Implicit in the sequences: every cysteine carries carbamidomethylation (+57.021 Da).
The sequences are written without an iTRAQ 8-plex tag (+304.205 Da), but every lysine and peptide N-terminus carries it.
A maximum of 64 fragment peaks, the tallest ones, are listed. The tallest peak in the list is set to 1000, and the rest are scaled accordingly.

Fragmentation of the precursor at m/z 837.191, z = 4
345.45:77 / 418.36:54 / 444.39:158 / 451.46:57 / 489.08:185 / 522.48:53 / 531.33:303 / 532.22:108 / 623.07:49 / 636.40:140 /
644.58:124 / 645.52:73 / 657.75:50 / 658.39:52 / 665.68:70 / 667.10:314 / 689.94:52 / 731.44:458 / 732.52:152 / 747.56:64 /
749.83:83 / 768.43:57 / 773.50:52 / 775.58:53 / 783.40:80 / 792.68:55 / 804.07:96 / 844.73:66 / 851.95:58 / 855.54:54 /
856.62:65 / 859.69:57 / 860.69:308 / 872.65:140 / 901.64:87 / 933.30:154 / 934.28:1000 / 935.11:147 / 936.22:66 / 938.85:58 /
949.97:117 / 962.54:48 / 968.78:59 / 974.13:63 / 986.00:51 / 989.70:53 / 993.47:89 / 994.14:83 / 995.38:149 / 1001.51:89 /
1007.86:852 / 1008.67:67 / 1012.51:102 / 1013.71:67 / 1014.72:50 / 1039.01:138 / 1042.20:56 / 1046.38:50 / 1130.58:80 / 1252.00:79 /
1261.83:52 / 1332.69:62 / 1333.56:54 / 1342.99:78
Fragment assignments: 444.39 y4, 531.33 y5 +S, 644.58 y6 +L, 731.44 y7 +S, 1332.69 y12, 667.10 y12++, 1012.51 b6, 689.94 b9++ +PLR, 747.56 b10++ +D, 804.07 b11++ +L, 860.69 b12++ +L, 934.28 b13++ +M(+15.99), 1007.86 b14++ +F, 532.22 y5 iso1, 732.52 y7 iso1, 1013.71 b6 iso1, 1333.56 y12 iso1
ID: TQIYSDPLRDLLM(+15.99)FPM(+15.99)EDISLSVIGR
Reliability: very strong, 99%
Competing matches: none
Elemental formula: C141[13C]7H241N36[15N]O46S2
Calculated mass: 3344.7303 Da
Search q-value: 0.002
Protein: Dedicator of cytokinesis 11 (Dock11, A0A0G2JV16)
Location: 54-79

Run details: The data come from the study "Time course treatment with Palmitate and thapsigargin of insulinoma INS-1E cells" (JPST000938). Sample source (organism): Rattus rattus. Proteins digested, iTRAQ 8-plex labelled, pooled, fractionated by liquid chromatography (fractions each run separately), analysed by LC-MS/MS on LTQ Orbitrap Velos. The sample: material: INS-1E insulinoma cells; strain: INS-1E. Cleavage enzyme: trypsin. Instrument and fragmentation method: LTQ Orbitrap Velos, CID. Low-resolution MS/MS; allow 0.5 m/z on fragment masses.